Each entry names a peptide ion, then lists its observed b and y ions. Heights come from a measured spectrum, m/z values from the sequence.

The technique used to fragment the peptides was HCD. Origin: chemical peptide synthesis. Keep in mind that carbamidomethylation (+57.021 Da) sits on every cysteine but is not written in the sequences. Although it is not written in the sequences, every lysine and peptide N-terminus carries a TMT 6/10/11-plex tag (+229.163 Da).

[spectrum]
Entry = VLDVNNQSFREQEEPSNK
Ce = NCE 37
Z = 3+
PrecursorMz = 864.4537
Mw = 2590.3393
#	m/z	height	assignment
1	329.239	81	b1
2	337.705	8	y4^2+
3	376.276	33	y1
4	442.323	30	b2
5	490.319	16	y2
6	557.350	100	b3
7	577.351	10	y3
8	656.418	18	b4
9	673.349	1	y9^2+
10	674.403	88	y4
11	701.886	5	b10^2+
12	746.883	4	y10^2+
13	766.407	4	b11^2+
14	770.461	13	b5
15	790.399	7	y11^2+
16	803.446	17	y5
17	830.436	3	b12^2+
18	854.429	5	y12^2+
19	884.504	10	b6
20	894.958	11	b13^2+
21	911.450	4	y13^2+
22	932.489	7	y6
23	959.479	12	b14^2+
24	968.472	7	y14^2+
25	1012.562	7	b7
26	1018.006	30	y15^2+
27	1051.521	3	b16^2+
28	1060.547	6	y7
29	1075.519	9	y16^2+
30	1099.594	4	b8
31	1108.543	3	b17^2+
32	1132.061	16	y17^2+
33	1189.590	6	y8
34	1246.663	2	b9

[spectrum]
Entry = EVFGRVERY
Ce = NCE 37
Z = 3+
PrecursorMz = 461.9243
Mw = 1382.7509
#	m/z	height	assignment
1	182.081	8	y1
2	338.182	14	y2
3	359.213	70	b1
4	409.740	20	b5^2+
5	458.281	100	b2
6	463.746	5	y7^2+
7	467.225	16	y3
8	513.280	19	y8^2+
9	523.795	25	b7^2+
10	566.293	37	y4
11	605.350	19	b3
12	662.371	15	b4

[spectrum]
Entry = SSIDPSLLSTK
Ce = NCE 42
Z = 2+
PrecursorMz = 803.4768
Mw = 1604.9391
#	m/z	height	assignment
1	317.202	32	b1
2	376.276	24	y1
3	404.234	56	b2
4	477.323	21	y2
5	517.318	17	b3
6	564.355	29	y3
7	632.345	100	b4
8	677.440	12	y4
9	729.398	2	b5
10	790.524	5	y5
11	816.430	10	b6
12	877.556	3	y6
13	929.514	5	b7
14	974.608	23	y7
15	1042.598	3	b8
16	1089.635	2	y8

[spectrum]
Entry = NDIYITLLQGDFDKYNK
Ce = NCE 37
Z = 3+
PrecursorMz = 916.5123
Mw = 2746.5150
#	m/z	height	assignment
1	344.213	13	b1
2	376.276	14	y1
3	459.240	100	b2
4	490.319	11	y2
5	505.824	19	y4^2+
6	563.337	2	y5^2+
7	572.324	46	b3
8	636.871	10	y6^2+
9	653.382	13	y3
10	694.385	1	y7^2+
11	722.895	2	y8^2+
12	735.387	57	b4
13	786.925	2	y9^2+
14	843.467	2	y10^2+
15	848.472	24	b5
16	900.009	1	y11^2+
17	949.519	20	b6
18	950.533	8	y12^2+
19	1007.075	1	y13^2+
20	1010.640	10	y4
21	1062.603	8	b7
22	1088.606	1	y14^2+
23	1125.667	2	y5
24	1175.687	5	b8
25	1272.735	4	y6
26	1303.746	1	b9
27	1387.762	1	y7
28	1444.784	5	y8
29	1475.794	1	b11
30	1572.842	2	y9
31	1685.926	2	y10
32	1737.890	1	b13

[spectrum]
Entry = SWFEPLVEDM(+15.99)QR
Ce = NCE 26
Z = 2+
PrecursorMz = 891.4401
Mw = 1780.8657
#	m/z	height	assignment
1	175.119	14	y1
2	303.178	3	y2
3	317.202	31	b1
4	450.213	65	y3
5	503.282	31	b2
6	565.240	20	y4
7	650.350	25	b3
8	694.282	11	y5
9	779.393	100	b4
10	793.351	5	y6
11	989.529	13	b6
12	1003.488	70	y8
13	1088.598	24	b7
14	1132.530	16	y9
15	1217.640	21	b8
16	1279.599	20	y10
17	1332.667	58	b9
18	1465.678	17	y11
19	1479.703	5	b10
20	1607.761	5	b11

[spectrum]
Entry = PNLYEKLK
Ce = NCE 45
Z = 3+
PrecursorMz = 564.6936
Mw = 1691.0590
#	m/z	height	assignment
1	327.223	2	b1
2	376.276	100	y1
3	423.812	14	y3^2+
4	441.266	67	b2
5	488.334	8	y4^2+
6	489.360	57	y2
7	554.350	49	b3
8	569.865	10	y5^2+
9	602.361	11	b6^2+
10	626.407	8	y6^2+
11	658.903	5	b7^2+
12	683.429	7	y7^2+
13	717.413	35	b4
14	846.456	40	b5
15	846.618	13	y3
16	975.660	12	y4
17	1138.724	17	y5
18	1251.808	4	y6
19	1365.851	6	y7

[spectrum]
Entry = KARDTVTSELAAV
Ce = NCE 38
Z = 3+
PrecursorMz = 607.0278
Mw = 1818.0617
#	m/z	height	assignment
1	118.086	12	y1
2	189.123	17	y2
3	407.787	1	b3^2+
4	465.300	7	b4^2+
5	565.358	2	b6^2+
6	615.882	4	b7^2+
7	659.398	10	b8^2+
8	723.919	100	b9^2+
9	780.461	27	b10^2+
10	815.980	12	b11^2+
11	851.499	2	b12^2+

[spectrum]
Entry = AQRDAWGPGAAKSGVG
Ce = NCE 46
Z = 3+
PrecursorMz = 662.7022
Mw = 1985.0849
#	m/z	height	assignment
1	175.108	6	y2
2	293.187	14	b3^2+
3	301.207	52	b1
4	350.701	100	b4^2+
5	386.219	16	b5^2+
6	429.266	36	b2
7	479.259	10	b6^2+
8	486.787	3	y9^2+
9	507.770	24	b7^2+
10	556.296	8	b8^2+
11	584.807	40	b9^2+
12	620.325	25	b10^2+
13	655.844	14	b11^2+
14	676.419	29	y5
15	700.394	36	b4
16	747.456	27	y6
17	771.431	17	b5
18	818.493	14	y7
19	875.515	25	y8
20	957.510	8	b6
21	972.568	16	y9
22	1014.532	16	b7
23	1029.589	16	y10
24	1168.606	6	b9
25	1239.643	6	b10
26	1310.680	8	b11

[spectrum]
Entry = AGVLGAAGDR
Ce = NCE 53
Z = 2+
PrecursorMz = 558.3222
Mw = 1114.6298
#	m/z	height	assignment
1	175.119	100	y1
2	290.146	5	y2
3	301.207	31	b1
4	347.167	5	y3
5	358.229	68	b2
6	418.204	5	y4
7	457.297	62	b3
8	489.242	3	y5
9	546.263	7	y6
10	570.381	18	b4
11	627.403	33	b5
12	659.347	4	y7
13	698.440	6	b6
14	815.437	2	y9

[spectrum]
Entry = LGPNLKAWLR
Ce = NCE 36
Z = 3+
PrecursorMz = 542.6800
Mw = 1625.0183
#	m/z	height	assignment
1	175.119	92	y1
2	288.203	7	y2
3	343.254	34	b1
4	400.276	22	b2
5	451.792	4	y5^2+
6	474.282	6	y3
7	508.334	5	y6^2+
8	541.360	65	b6^2+
9	545.319	10	y4
10	565.356	3	y7^2+
11	576.879	100	b7^2+
12	611.371	23	b4
13	613.882	21	y8^2+
14	642.393	99	y9^2+
15	669.919	81	b8^2+
16	724.456	4	b5
17	726.461	61	b9^2+
18	902.577	4	y5
19	1226.757	2	y8
20	1283.779	4	y9

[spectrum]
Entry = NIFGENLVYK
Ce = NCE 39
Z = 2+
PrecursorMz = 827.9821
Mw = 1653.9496
#	m/z	height	assignment
1	344.213	100	b1
2	376.276	52	y1
3	457.297	55	b2
4	539.339	66	y2
5	604.366	26	b3
6	638.407	25	y3
7	661.387	11	b4
8	751.492	11	y4
9	790.430	19	b5
10	865.534	12	y5
11	904.473	34	b6
12	994.577	4	y6
13	1017.557	26	b7
14	1051.599	14	y7
15	1116.625	18	b8
16	1198.667	16	y8
17	1279.688	4	b9
18	1311.751	4	y9